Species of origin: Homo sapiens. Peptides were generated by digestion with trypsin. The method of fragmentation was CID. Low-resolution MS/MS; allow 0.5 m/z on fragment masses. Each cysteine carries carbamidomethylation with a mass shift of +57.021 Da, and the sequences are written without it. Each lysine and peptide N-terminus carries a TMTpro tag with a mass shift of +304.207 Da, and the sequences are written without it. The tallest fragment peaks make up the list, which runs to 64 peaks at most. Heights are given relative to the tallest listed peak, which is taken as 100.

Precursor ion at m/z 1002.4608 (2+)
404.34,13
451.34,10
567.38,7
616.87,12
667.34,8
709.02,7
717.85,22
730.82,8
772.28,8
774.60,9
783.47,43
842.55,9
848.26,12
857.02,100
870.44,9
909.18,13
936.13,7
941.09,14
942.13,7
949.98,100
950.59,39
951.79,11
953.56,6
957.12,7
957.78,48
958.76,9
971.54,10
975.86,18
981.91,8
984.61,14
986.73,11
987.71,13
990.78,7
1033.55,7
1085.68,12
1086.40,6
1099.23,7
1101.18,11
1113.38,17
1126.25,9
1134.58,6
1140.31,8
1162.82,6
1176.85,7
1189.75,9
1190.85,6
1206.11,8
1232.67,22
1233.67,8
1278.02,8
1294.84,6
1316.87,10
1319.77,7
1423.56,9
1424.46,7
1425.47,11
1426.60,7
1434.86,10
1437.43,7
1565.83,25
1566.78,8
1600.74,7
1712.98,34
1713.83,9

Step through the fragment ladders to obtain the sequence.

Precursor: m/z 1002.4608; charge: 2+; neutral mass: 2002.907 Da.

y series, read from the C-terminus, starting from water plus a proton (19.018):
y(n) 772.28: +753.26 = an unread stretch
y(n) 1033.55: +261.27 = a gap, perhaps C(+57.02) + T, or F + N, or M(+15.99) + N
y(n) 1134.58: +101.03 = T
y(n) 1600.74: +466.16 = an unread stretch
The whole peptide (MH+) lies 403.17 above the last y ion, matching V with the terminal +304.21

b series | from N-terminus | start H+ (1.007):
b1 404.34: +403.33 = V with the terminal +304.21
b2 567.38: +163.04 = Y
b(n) 870.44: +303.06 = a gap, perhaps F + R, or M(+15.99) + R
b(n) 971.54: +101.10 = T
b(n) 1085.68: +114.14 = N
b(n) 1232.67: +146.99 = F
b(n) 1319.77: +87.10 = S
b(n) 1434.86: +115.09 = D
b(n) 1565.83: +130.97 = M
b(n) 1712.98: +147.15 = F
Step from the final b ion to the whole peptide (MH+ - H2O): 272.92 = a gap, perhaps C(+57.02) + L/I, or S + W

Partial sequence: VY<303.06>TNFSDMF<272.92>.

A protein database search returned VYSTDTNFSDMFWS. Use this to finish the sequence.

303.06: STD, 303.107 by calculation
272.92: WS, 273.111 by calculation
The peptide's calculated mass is 2002.894 Da.

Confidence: 99%
Peaks accounted for:
404.34: b1
567.38: b2
667.34: y5-H2O
772.28: y6
842.55: a5
870.44: b5
953.56: b6-H2O
971.54: b6
1033.55: y8
1085.68: b7
1134.58: y9
1232.67: b8
1233.67: b8+i
1319.77: b9
1434.86: b10
1565.83: b11
1566.78: b11+i
1600.74: y13
1712.98: b12
1713.83: b12+i